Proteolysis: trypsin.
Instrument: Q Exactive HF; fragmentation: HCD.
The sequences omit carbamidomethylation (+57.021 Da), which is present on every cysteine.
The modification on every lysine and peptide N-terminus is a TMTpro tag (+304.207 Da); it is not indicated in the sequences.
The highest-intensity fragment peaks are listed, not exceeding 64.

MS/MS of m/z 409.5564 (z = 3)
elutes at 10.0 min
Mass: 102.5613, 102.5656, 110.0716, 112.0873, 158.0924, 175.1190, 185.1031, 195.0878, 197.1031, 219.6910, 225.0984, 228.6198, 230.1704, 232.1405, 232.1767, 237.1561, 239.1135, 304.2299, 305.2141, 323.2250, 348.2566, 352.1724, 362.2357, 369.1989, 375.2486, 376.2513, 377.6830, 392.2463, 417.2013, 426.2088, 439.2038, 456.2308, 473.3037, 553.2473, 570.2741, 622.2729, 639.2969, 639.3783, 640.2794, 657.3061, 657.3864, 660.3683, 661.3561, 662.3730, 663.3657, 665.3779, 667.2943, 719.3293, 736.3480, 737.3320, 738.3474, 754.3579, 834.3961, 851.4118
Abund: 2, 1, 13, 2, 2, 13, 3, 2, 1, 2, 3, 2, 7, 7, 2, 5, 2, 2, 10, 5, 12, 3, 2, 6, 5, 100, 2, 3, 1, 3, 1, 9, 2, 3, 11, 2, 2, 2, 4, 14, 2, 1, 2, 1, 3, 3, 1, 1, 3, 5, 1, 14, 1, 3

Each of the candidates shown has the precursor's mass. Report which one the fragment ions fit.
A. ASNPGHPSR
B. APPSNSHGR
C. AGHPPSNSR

B.

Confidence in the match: 0.99
Labelled peaks:
b1 376.2513
y6 657.3061
y7 754.3579
imm(H) 110.0716
y1 175.1190
a1 348.2566
y5 570.2741
whole tag 305.2141
y4 456.2308
y2 232.1405
y3 369.1989
y7-NH3 737.3320
y6-NH3 640.2794
int. SH 225.0984
y5-NH3 553.2473
y8(2+) 426.2088
y8 851.4118
y3(2+) 185.1031
y7-H2O 736.3480
y3-NH3 352.1724
y1-NH3 158.0924
y6-H2O 639.2969
y7(2+) 377.6830
b2 473.3037
int. HG 195.0878
imm(R-NH3) 112.0873
y4(2+) 228.6198
b4-H2O 639.3783
b4 657.3864
y4-NH3 439.2038
int. SH-CO 197.1031
y8-H2O(2+) 417.2013